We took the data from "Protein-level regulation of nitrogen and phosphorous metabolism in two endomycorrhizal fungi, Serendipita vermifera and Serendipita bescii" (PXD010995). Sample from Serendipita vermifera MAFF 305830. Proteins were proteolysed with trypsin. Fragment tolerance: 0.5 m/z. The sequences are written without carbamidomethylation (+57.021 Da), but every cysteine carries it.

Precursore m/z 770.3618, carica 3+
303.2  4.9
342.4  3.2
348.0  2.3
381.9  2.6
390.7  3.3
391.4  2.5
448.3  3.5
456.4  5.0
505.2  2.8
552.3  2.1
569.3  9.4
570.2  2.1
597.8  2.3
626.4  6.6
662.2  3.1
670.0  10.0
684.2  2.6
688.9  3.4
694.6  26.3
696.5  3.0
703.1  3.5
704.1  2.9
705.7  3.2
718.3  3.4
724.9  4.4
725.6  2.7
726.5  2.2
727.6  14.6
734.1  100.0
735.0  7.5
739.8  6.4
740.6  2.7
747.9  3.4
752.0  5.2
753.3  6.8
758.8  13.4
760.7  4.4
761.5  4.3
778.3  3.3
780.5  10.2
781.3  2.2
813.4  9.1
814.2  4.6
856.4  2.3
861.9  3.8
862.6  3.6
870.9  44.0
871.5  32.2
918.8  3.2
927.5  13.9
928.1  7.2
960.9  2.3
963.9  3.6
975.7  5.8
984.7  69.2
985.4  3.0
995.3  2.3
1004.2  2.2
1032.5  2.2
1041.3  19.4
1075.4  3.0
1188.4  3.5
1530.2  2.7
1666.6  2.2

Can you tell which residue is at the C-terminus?
Arginine, written R.

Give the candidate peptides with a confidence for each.
DLINIDATDSGGELDPHGADQR
Conf.: 0.99
Other candidates: none close

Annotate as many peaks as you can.
y2 = 303.2, y8²⁺ = 448.3, b4 = 456.4, b5-NH3 = 552.3, b5 or y10²⁺ = 569.3, y11²⁺ = 597.8, y12²⁺ = 626.4, y13²⁺ = 670.0, y20³⁺ = 694.6, y14²⁺ = 727.6, y7 = 780.5, y16²⁺ = 813.4, b8 = 856.4, y17²⁺ = 870.9, y18²⁺ = 927.5, y19²⁺ = 984.7, b20²⁺ = 1004.2, y20²⁺ = 1041.3